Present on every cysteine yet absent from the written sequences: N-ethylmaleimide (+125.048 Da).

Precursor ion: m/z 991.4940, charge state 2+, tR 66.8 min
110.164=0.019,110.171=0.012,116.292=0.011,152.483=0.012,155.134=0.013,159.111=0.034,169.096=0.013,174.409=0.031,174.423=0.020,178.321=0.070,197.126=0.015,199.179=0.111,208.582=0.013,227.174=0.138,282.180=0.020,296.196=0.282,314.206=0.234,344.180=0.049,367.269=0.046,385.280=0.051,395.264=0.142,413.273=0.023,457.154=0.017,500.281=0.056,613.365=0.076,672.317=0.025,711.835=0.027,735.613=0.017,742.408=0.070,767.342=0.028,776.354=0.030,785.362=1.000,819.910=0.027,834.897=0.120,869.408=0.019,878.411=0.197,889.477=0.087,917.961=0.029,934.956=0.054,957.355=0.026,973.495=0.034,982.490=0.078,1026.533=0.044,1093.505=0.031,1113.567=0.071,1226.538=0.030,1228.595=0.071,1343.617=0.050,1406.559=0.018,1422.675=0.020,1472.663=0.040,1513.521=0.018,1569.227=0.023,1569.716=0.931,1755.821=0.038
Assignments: 344.180 [y3 +PVE], 500.281 [y4 +R], 613.365 [y5 +L], 742.408 [y6 +E], 889.477 [y7 +F], 1026.533 [y8 +H], 1113.567 [y9 +S], 1228.595 [y10 +D], 1343.617 [y11 +D], 672.317 [y11(2+)], 1472.663 [y12 +E], 1569.716 [y13 +P], 785.362 [y13(2+)], 834.897 [y14(2+) +V], 1755.821 [y15 +S], 878.411 [y15(2+)], 934.956 [y16(2+) +L], 227.174 [b2 +IL], 314.206 [b3 +S], 413.273 [b4 +V], 1093.505 [b10], 819.910 [b14(2+)], 917.961 [b16(2+) +PV], 776.354 [y13-H2O(2+)], 296.196 [b3-H2O], 395.264 [b4-H2O], 199.179 [a2], 385.280 [a4], 982.490 [precursor-H2O(2+)], 197.126 [int VP], 457.154 [int PEDD]
Candidate peptides:
1. ILSVPEDDSHFELRPVE 99%
Mods: none
Molecular formula: C88H136N22O30
Error: -2.9 ppm
Backbone bonds with an ion: 15 of 16
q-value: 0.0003

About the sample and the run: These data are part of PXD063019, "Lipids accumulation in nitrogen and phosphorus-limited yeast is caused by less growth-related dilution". The study's record names Yarrowia lipolytica and Rhodotorula toruloides. Sample conditions: strain: IFO0880; material: cells; method: label-free data-dependent acquisition, Orbitrap Fusion Lumos. Proteins were cut into peptides with trypsin. MS2 fragmentation method: HCD.